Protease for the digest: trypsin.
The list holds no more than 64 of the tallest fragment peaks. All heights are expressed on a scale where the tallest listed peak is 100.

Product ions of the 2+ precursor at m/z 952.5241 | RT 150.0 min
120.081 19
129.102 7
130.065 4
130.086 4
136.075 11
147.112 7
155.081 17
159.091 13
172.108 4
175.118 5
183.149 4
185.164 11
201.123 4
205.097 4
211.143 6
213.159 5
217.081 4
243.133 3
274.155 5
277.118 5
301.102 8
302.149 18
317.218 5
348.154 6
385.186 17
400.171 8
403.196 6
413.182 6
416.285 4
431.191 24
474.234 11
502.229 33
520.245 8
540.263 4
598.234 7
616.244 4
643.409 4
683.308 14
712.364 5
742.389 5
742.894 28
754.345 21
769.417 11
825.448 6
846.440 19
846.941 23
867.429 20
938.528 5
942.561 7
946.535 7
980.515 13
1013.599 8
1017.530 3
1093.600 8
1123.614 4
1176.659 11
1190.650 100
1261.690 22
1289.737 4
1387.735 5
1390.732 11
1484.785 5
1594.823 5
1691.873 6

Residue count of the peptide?
Peptide length = 18 residues.

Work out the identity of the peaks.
{"175.12": "y1 +R", "520.25": "y5", "683.31": "y6 +Y", "754.35": "y7 +A", "867.43": "y8 +L", "980.52": "y9 +L", "1093.60": "y10 +I", "1190.65": "y11 +P", "1261.69": "y12 +A", "1390.73": "y13 +E", "1594.82": "y15 +GF", "1691.87": "y16 +P", "846.44": "y16(2+)", "213.16": "b2 +LV", "185.16": "a2", "155.08": "internal PG", "183.15": "internal PI-CO", "205.10": "internal GF", "211.14": "internal PI", "277.12": "internal FE", "302.15": "internal PGF", "348.15": "internal FEA", "431.19": "internal PGFE", "502.23": "internal PGFEA", "120.08": "immonium F", "136.08": "immonium Y", "846.94": "y16(2+) isotope"}

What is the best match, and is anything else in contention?
1. LVPGFEAPILLAYSGSNR, probability 0.90